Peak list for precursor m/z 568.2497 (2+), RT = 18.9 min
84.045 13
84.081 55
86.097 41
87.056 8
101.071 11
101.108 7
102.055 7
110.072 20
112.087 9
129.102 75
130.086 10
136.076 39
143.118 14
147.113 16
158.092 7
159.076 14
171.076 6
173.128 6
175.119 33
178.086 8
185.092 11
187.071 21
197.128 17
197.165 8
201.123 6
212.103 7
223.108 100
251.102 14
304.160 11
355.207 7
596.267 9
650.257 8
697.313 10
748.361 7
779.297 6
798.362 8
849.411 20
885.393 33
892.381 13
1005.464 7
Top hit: SYSTTYEER [99%]
Modifications: none; Mass error: +1.7 ppm; Explained intensity: 41%; Backbone bonds with an ion: 6 of 8; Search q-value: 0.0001; Protein: Neutral amino acid transporter B(0) (SLC1A5, Q15758); Protein's organism: Homo sapiens; Observed mass: 1134.485 Da; Stretches of unproven order: S1-Y2, Y6-E7
Annotated peaks: 84.045 [immonium E-H2O]; 102.055 [immonium E]; 112.087 [immonium R-NH3]; 136.076 [immonium Y]; 158.092 [y1-NH3]; 175.119 [y1]; 223.108 [a2]; 251.102 [b2]; 304.160 [y2]; 596.267 [y4]; 697.313 [y5]; 798.362 [y6]; 885.393 [y7]

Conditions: Sample species: Homo sapiens. The sample: strain: VM-CUB-1; material: cultured cells; genotype: empty vector control; health: urothelial carcinoma; medium: DMEM GlutaMAX with 10% fetal calf serum. The protein sample was treated with trypsin for digestion. Which instrument and fragmentation? Q Exactive and HCD.